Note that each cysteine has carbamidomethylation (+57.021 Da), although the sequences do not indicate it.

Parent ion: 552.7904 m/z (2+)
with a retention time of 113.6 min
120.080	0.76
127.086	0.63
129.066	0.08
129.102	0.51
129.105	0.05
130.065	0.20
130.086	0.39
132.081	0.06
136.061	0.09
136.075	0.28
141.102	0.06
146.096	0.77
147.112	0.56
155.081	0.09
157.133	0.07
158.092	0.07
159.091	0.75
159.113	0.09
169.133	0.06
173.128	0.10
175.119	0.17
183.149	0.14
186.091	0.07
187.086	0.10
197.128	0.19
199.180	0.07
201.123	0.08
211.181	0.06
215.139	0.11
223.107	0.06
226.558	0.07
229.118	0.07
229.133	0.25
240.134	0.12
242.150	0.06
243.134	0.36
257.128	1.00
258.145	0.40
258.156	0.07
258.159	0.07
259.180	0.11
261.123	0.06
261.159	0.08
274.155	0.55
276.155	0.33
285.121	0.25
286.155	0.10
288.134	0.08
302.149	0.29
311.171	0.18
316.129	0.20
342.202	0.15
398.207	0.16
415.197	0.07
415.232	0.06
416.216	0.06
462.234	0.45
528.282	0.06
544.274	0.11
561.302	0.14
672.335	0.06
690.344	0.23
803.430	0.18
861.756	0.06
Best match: [+26.0157]-QFLEVWEK (0.85)
Monoisotopic mass: 1103.5651 Da | Bonds covered: 7 of 7 | Species: Homo sapiens | Precursor neutral mass: 1103.566 Da | Order not fixed by the main ion series: none
Explained peaks: 120.080 = Imm-F | 127.086 = a1+ | 129.102 = y1-H2O+ | 130.086 = y1-NH3+ | 147.112 = y1+ | 155.081 = b1+ | 159.091 = Imm-W | 201.123 = internal EV-CO | 215.139 = internal LE-CO | 229.118 = internal EV | 243.134 = internal LE | 258.145 = y2-H2O+ | 258.159 = internal VW-CO | 261.159 = internal FL | 274.155 = a2+ | 276.155 = y2+ | 285.121 = b2-NH3+ | 286.155 = internal VW | 288.134 = internal WE-CO | 302.149 = b2+ | 316.129 = internal WE | 342.202 = internal LEV | 398.207 = b3-NH3+ | 415.197 = internal EVW | 415.232 = b3+ | 462.234 = y3+ | 528.282 = internal LEVW | 544.274 = b4+ | 561.302 = y4+ | 672.335 = y5-H2O+ | 690.344 = y5+ | 803.430 = y6+

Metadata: The sample comes from Homo sapiens. Experimental condition: strain: OCI-AML5; material: cells. Protease: trypsin. The spectra come from Q Exactive HF, and fragmentation was by HCD.